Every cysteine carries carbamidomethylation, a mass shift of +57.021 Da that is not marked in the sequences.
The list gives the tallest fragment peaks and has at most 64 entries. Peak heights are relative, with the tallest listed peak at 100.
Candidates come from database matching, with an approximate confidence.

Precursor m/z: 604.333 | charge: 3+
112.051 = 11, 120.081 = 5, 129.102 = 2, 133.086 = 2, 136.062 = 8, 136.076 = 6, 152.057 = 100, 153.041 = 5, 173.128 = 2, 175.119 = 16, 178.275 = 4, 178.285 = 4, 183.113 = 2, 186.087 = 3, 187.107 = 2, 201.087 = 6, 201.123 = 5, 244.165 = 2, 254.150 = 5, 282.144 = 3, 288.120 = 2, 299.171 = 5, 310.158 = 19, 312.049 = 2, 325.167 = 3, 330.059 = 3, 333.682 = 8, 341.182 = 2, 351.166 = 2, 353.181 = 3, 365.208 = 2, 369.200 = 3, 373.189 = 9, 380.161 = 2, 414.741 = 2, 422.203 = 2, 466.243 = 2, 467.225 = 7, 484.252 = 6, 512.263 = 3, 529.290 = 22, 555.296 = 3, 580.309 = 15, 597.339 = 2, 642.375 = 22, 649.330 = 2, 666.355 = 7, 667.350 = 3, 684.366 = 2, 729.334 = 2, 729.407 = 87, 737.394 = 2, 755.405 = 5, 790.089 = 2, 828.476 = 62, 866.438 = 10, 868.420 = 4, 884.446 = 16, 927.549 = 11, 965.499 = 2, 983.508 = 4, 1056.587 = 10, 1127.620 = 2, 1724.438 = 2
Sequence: QGIANLSAEVVSLK(bio)R
P(correct): 0.90
Mods: biotinylation on K14
Elemental formula: C78H135N23O24S
Theoretical neutral mass: 1809.9771 Da
Cleavages seen: 12 of 14
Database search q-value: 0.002
Organism: Mus musculus
Order not shown by the fragments: Q1-G2, A4-N5
Peak labels:
175.119: y1
529.290: y2
642.375: y3
729.407: y4
365.208: y4++
828.476: y5
414.741: y5++
927.549: y6
1056.587: y7
1127.620: y8
186.087: b2
299.171: b3
484.252: b5
597.339: b6
684.366: b7
755.405: b8
884.446: b9
983.508: b10
512.263: y2-NH3
282.144: b3-NH3
353.181: b4-NH3
466.243: b5-H2O
467.225: b5-NH3
580.309: b6-NH3
666.355: b7-H2O
737.394: b8-H2O
866.438: b9-H2O
965.499: b10-H2O
173.128: LS-CO internal
183.113: LS-H2O internal
187.107: VS internal
201.087: AE internal
201.123: LS internal
288.120: SAE internal
555.296: SLK(bio) internal

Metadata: Sample source (organism): Mus musculus. Protein digestion was performed with trypsin. How were the spectra acquired? On LTQ Orbitrap, using HCD.